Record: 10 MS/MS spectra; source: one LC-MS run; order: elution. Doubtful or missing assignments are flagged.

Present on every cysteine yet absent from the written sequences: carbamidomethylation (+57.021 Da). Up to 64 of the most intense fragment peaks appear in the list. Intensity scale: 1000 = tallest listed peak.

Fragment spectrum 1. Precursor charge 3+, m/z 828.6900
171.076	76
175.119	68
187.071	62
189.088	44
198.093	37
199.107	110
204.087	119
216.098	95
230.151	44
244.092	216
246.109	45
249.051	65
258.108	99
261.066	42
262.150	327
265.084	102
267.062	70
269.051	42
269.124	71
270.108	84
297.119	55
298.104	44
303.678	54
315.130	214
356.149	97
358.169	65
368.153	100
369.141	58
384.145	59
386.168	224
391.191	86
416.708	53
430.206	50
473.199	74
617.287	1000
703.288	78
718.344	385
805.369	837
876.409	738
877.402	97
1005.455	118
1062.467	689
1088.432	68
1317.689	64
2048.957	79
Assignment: AADGASTETSASGTSQGEASTPEESR, almost certain
Calculated monoisotopic mass: 2483.0532 Da | Share of listed intensity explained: 81% | Organism: Homo sapiens | Observed mass: 2483.048 Da
Peak identities: [(171.076, "int. ST-H2O"), (175.119, "y1+"), (187.071, "int. AD"), (189.088, "int. ST"), (199.107, "int. TP"), (216.098, "int. SQ"), (244.092, "int. ADG"), (246.109, "int. SAS"), (258.108, "b3+"), (262.150, "y2+"), (297.119, "b4-H2O+"), (315.130, "b4+"), (358.169, "a5+"), (368.153, "b5-H2O+"), (386.168, "b5+"), (391.191, "y3+"), (473.199, "b6+"), (617.287, "y5+"), (703.288, "b8+"), (718.344, "y6+"), (805.369, "y7+"), (876.409, "y8+"), (1005.455, "y9+"), (1062.467, "y10+")]

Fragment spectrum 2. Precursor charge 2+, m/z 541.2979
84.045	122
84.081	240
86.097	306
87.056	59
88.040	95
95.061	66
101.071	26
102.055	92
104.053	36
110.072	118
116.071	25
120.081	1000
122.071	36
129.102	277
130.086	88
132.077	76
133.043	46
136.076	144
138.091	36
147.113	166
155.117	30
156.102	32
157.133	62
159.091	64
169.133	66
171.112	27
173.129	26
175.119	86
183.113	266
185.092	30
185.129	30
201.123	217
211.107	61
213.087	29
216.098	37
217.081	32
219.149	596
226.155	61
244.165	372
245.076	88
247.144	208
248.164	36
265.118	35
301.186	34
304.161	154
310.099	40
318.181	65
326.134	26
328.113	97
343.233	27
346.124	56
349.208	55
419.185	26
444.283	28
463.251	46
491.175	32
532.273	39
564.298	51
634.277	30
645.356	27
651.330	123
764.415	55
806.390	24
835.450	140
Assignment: FVALSTNTTK, almost certain
Calculated monoisotopic mass: 1080.5815 Da | Share of listed intensity explained: 62% | Organism: Homo sapiens | Observed mass: 1080.581 Da
Peak identities: [(84.081, "imm K-NH3"), (86.097, "imm L/I"), (87.056, "imm N"), (120.081, "imm F"), (129.102, "y1-H2O+"), (130.086, "y1-NH3+"), (147.113, "y1+"), (157.133, "int. AL-CO"), (171.112, "int. VA"), (173.129, "int. LS-CO"), (183.113, "int. LS-H2O"), (185.129, "int. AL"), (201.123, "int. LS"), (216.098, "int. TN"), (219.149, "a2+"), (247.144, "b2+"), (318.181, "b3+"), (349.208, "y3+"), (463.251, "y4+"), (564.298, "y5+"), (651.330, "y6+"), (764.415, "y7+"), (835.450, "y8+")]

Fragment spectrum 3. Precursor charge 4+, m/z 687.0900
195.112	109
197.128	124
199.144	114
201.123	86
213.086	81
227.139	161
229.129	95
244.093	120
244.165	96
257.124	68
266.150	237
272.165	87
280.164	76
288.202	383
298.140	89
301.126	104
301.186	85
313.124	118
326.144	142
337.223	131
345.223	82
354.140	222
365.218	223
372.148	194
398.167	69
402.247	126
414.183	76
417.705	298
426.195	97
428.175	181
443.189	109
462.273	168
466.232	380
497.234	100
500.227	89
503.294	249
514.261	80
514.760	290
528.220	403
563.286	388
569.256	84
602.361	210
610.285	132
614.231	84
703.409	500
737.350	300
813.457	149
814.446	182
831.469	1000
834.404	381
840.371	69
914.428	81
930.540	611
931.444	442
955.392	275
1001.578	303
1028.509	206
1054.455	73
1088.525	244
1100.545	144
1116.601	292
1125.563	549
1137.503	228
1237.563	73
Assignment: SWMGRQAGGRERAGGADAVQTVTGGLR via the M+1 peak, about even; or SWMGRQ(deam)AGGRERAGGADAVQTVTGGLR, about even
The extra dalton could be deamidation or an isotope peak.
Organism: Homo sapiens | Observed mass: 2744.331 Da (M+1 peak)
Peak identities under the best match: [(244.093, "int. GAD"), (257.124, "int. QAG"), (288.202, "y2+"), (301.126, "b5-NH3++"), (345.223, "y3+"), (402.247, "y4+"), (503.294, "y5+"), (602.361, "y6+"), (703.409, "y7+"), (813.457, "y8-H2O+"), (814.446, "y8-NH3+"), (831.469, "y8+"), (930.540, "y9+"), (1001.578, "y10+"), (1116.601, "y11+")]

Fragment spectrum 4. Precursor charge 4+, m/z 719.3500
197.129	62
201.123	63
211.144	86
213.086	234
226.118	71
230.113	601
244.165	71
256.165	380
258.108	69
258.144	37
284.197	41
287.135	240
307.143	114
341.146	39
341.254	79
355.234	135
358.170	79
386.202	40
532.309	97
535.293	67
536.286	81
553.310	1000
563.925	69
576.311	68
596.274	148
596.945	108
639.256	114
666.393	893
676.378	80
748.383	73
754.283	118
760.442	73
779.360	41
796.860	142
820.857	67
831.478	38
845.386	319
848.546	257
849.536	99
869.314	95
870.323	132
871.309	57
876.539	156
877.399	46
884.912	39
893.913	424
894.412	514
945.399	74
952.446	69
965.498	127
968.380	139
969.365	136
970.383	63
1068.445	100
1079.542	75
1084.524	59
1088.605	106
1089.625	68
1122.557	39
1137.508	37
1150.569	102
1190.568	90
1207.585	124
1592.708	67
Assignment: RAPLDIPIPDPPPKDDEMETDKQEK, highly likely
Calculated monoisotopic mass: 2873.4117 Da | Share of listed intensity explained: 55% | Organism: Homo sapiens | Observed mass: 2873.371 Da
Peak identities: [(211.144, "int. PL"), (213.086, "int. PD"), (230.113, "int. QE-CO"), (258.108, "int. QE"), (258.144, "y2-H2O+"), (386.202, "y3-H2O+"), (532.309, "y4+"), (535.293, "b5-H2O+"), (536.286, "b5-NH3+"), (553.310, "b5+"), (563.925, "y14+++"), (596.274, "y15+++"), (666.393, "b6+"), (748.383, "y6+"), (796.860, "y13++"), (845.386, "y14++"), (884.912, "y15-H2O++"), (893.913, "y15++"), (894.412, "y15++ isotope"), (1088.605, "b10+"), (1137.508, "y9+"), (1592.708, "y13+")]

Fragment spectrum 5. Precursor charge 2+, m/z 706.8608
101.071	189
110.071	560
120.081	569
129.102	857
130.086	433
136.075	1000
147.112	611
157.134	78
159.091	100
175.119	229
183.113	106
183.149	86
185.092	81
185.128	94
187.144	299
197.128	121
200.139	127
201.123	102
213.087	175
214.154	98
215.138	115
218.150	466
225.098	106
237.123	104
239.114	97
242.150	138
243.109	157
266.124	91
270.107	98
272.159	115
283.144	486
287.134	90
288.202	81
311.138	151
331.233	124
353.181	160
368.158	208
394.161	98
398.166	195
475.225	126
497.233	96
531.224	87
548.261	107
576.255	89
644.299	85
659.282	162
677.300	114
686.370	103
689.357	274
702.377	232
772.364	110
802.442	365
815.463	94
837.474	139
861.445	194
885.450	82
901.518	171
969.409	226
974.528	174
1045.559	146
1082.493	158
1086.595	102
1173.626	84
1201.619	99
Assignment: YFGAHTYELLAK, almost certain
Calculated monoisotopic mass: 1411.7136 Da | Share of listed intensity explained: 58% | Organism: Homo sapiens | Observed mass: 1411.707 Da
Peak identities: [(110.071, "imm H"), (120.081, "imm F"), (129.102, "y1-H2O+"), (130.086, "y1-NH3+"), (136.075, "imm Y"), (147.112, "y1+"), (157.134, "int. LA-CO"), (185.128, "int. LA"), (200.139, "y2-H2O+"), (201.123, "y2-NH3+"), (218.150, "y2+"), (239.114, "int. HT"), (266.124, "int. GAH"), (283.144, "a2+"), (311.138, "b2+"), (331.233, "y3+"), (368.158, "b3+"), (394.161, "int. TYE"), (548.261, "a5+"), (576.255, "b5+"), (677.300, "b6+"), (837.474, "y7+"), (969.409, "b8+"), (974.528, "y8+"), (1045.559, "y9+"), (1082.493, "b9+")]

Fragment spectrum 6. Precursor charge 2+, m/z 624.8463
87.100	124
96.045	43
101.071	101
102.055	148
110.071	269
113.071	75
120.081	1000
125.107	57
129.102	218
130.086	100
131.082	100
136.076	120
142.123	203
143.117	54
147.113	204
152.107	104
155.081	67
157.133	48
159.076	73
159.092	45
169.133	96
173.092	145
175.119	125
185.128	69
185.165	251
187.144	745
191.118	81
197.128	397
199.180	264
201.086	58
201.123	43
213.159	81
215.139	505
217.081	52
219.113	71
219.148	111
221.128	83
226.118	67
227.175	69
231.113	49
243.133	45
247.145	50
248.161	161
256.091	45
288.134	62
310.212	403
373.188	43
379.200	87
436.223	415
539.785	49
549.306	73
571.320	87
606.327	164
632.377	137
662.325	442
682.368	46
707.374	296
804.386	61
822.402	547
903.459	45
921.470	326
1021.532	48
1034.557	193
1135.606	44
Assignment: LTLVDTGIGMTK, about even; or LTIVDTGIGMTK, about even
Leucine and isoleucine cannot be told apart here.
Observed mass: 1247.678 Da
Peak identities under the best match: [(129.102, "y1-H2O+"), (130.086, "y1-NH3+"), (131.082, "int. TG-CO"), (147.113, "y1+"), (159.076, "int. TG"), (185.165, "int. LV-CO"), (187.144, "a2+"), (197.128, "b2-H2O+"), (213.159, "int. LV"), (215.139, "b2+"), (217.081, "int. DT"), (248.161, "y2+"), (310.212, "b3-H2O+"), (379.200, "y3+"), (436.223, "y4+"), (549.306, "y5+"), (606.327, "y6+"), (707.374, "y7+"), (804.386, "y8-H2O+"), (822.402, "y8+"), (903.459, "y9-H2O+"), (921.470, "y9+"), (1034.557, "y10+"), (1135.606, "y11+")]

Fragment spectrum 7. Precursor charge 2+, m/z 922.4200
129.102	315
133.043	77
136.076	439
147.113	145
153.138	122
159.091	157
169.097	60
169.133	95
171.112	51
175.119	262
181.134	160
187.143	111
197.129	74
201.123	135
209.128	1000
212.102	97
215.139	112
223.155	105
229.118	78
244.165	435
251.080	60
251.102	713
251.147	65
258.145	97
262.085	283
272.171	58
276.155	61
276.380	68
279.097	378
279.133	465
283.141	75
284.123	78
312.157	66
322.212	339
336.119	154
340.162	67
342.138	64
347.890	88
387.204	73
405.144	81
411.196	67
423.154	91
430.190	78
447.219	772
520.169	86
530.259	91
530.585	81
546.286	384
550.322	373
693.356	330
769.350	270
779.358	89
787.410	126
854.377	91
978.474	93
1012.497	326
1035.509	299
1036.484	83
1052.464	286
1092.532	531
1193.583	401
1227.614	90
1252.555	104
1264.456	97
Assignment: N(deam)YGSDLTGGGDLFVGNEK, almost certain
Calculated monoisotopic mass: 1842.8272 Da | Share of listed intensity explained: 47% | Organism: Homo sapiens | Observed mass: 1842.825 Da
Peak identities: [(129.102, "y1-H2O+"), (136.076, "imm Y"), (147.113, "y1+"), (187.143, "int. LT-CO"), (197.129, "int. LT-H2O"), (201.123, "int. DL-CO"), (215.139, "int. LT"), (229.118, "int. DL"), (251.102, "a2+"), (258.145, "y2-H2O+"), (276.155, "y2+"), (279.097, "b2+"), (336.119, "b3+"), (405.144, "b4-H2O+"), (423.154, "b4+"), (430.190, "y4-NH3+"), (447.219, "y4+"), (520.169, "b5-H2O+"), (546.286, "y5+"), (693.356, "y6+"), (1035.509, "y10+"), (1092.532, "y11+"), (1193.583, "y12+")]

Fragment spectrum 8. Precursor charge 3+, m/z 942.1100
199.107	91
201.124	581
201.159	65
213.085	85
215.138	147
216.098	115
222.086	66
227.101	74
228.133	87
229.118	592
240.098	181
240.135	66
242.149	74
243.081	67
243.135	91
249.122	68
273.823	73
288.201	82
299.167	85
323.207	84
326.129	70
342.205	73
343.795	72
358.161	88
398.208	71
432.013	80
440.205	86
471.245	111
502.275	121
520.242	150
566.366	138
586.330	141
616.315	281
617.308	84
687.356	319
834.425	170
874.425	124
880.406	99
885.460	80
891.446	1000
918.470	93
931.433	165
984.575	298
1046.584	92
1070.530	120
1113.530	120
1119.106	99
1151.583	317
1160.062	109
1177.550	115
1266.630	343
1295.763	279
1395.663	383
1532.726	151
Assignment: IDIEQ(deam)SYINTNHEDFIGFANAQQR, about even; or IDIEQSYIN(deam)TNHEDFIGFANAQQR, less likely
The site of the modification is ambiguous.
Organism: Homo sapiens | Observed mass: 2823.308 Da
Peak identities under the best match: [(201.124, "a2+"), (215.138, "int. IE-CO"), (216.098, "int. NT"), (228.133, "int. IN"), (229.118, "b2+"), (243.135, "int. IE"), (342.205, "b3+"), (358.161, "int. DIE"), (471.245, "b4+"), (502.275, "y4+"), (616.315, "y5+"), (687.356, "y6+"), (834.425, "y7+"), (874.425, "y15++"), (891.446, "y8+"), (931.433, "y16++"), (1151.583, "y10+"), (1177.550, "y20++"), (1266.630, "y11+"), (1395.663, "y12+"), (1532.726, "y13+")]

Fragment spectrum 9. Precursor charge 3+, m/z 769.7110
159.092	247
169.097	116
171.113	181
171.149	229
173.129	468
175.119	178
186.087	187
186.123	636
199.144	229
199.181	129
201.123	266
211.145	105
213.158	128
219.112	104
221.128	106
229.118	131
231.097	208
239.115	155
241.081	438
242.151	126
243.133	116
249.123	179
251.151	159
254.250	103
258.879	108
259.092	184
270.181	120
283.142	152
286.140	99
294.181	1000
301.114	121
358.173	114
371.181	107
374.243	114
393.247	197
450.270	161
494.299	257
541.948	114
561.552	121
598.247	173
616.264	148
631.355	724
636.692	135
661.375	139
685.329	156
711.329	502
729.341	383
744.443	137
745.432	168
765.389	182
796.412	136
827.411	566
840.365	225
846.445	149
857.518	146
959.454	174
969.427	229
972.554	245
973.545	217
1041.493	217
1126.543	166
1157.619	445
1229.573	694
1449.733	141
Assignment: EEGKGDLEEYGQDLLHTVFK, almost certain
Calculated monoisotopic mass: 2306.1067 Da | Share of listed intensity explained: 58% | Organism: Homo sapiens | Observed mass: 2306.111 Da
Peak identities: [(173.129, "int. TV-CO"), (186.087, "int. GQ"), (186.123, "int. GK"), (201.123, "int. TV"), (229.118, "int. DL"), (231.097, "a2+"), (239.115, "int. HT"), (241.081, "b2-H2O+"), (243.133, "int. LE"), (251.151, "int. LH"), (259.092, "b2+"), (286.140, "int. GDL"), (294.181, "y2+"), (301.114, "int. GQD"), (358.173, "int. GKGD"), (393.247, "y3+"), (494.299, "y4+"), (598.247, "b6-H2O+"), (616.264, "b6+"), (631.355, "y5+"), (711.329, "b7-H2O+"), (729.341, "b7+"), (744.443, "y6+"), (840.365, "b8-H2O+"), (846.445, "y14++"), (857.518, "y7+"), (969.427, "b9-H2O+"), (972.554, "y8+"), (1157.619, "y10+"), (1449.733, "y12+")]

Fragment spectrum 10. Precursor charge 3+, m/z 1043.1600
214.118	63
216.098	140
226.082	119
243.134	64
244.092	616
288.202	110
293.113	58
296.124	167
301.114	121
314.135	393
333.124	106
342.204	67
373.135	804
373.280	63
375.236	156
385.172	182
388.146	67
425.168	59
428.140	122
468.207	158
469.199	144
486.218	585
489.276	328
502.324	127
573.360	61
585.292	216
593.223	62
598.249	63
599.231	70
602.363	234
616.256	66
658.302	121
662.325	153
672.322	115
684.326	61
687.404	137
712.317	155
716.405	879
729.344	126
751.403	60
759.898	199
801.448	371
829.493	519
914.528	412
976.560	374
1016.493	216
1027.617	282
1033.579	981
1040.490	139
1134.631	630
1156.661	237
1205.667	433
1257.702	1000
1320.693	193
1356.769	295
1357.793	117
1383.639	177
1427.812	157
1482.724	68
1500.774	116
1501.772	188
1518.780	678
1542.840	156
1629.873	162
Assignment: NEELVSMNVQGDYEPTDATGFININSLR via the M+1 peak, more likely than not
Observed mass: 3126.458 Da (M+1 peak)
Peak identities: [(214.118, "int. NV"), (216.098, "a2+"), (226.082, "b2-H2O+"), (243.134, "int. EL"), (244.092, "b2+"), (288.202, "y2+"), (293.113, "int. YE"), (296.124, "int. PTD-H2O"), (301.114, "int. QGD"), (314.135, "int. PTD"), (333.124, "int. SMN"), (342.204, "int. ELV"), (373.135, "b3+"), (375.236, "y3+"), (385.172, "int. PTDA"), (468.207, "b4-H2O+"), (469.199, "b4-NH3+"), (486.218, "b4+"), (489.276, "y4+"), (585.292, "b5+"), (602.363, "y5+"), (672.322, "b6+"), (716.405, "y6+"), (759.898, "y14++"), (829.493, "y7+"), (976.560, "y8+"), (1033.579, "y9+"), (1134.631, "y10+"), (1205.667, "y11+"), (1320.693, "y12+"), (1500.774, "y14-H2O+"), (1501.772, "y14-NH3+"), (1518.780, "y14+")]

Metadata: The specimen is from Homo sapiens. Sample conditions: material: colon mucosa biopsy (sigmoid); clinical group: ulcerative colitis (non-inflamed tissue); method: nanoLC C18, Q Exactive Plus, positive DDA, label-free. Which fragmentation method? HCD.